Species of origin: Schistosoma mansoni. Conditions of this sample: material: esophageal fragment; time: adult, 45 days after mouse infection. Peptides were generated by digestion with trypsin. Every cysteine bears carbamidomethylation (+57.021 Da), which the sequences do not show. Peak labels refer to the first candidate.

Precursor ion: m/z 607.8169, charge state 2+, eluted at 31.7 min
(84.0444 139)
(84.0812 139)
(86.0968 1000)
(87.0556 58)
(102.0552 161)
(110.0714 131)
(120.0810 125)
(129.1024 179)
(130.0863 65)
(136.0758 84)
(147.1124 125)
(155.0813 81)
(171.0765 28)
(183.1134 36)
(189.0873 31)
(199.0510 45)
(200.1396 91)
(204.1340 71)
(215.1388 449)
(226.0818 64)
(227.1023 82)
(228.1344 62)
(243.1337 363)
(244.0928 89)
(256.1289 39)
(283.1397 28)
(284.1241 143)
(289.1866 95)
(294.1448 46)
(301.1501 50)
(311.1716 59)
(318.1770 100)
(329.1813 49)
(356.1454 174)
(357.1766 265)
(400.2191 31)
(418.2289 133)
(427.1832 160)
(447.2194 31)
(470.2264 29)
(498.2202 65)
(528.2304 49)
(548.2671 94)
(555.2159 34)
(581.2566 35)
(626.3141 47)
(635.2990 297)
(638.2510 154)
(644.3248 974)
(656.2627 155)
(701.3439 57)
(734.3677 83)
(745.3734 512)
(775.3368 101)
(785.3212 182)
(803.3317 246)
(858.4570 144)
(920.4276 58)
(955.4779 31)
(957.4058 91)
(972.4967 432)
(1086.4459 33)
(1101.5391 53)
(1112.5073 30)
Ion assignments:
147.11 y1 +K
289.19 y3 +AA
418.23 y4 +E
644.32 y6 +PE
745.37 y7 +T
858.46 y8 +L
972.50 y9 +N
1101.54 y10 +E
243.13 b2 +IE
357.18 b3 +N
129.10 y1-H2O
130.09 y1-NH3
200.14 y2-H2O
400.22 y4-H2O
626.31 y6-H2O
955.48 y9-NH3
215.14 a2
329.18 a3
226.08 EN-H2O internal
227.10 PE internal
228.13 NL internal
244.09 EN internal
356.15 PEE internal
427.18 PEEA internal
498.22 PEEAA internal
84.04 imm. E-H2O
84.08 imm. K-NH3
86.10 imm. L/I
87.06 imm. N
102.06 imm. E
Rank 1: IENLTPEEAAK - 99%
Calculated mass: 1213.6190 Da; Explained intensity: 69%; Backbone bonds with an ion: 8 of 10; Protein's organism: Schistosoma mansoni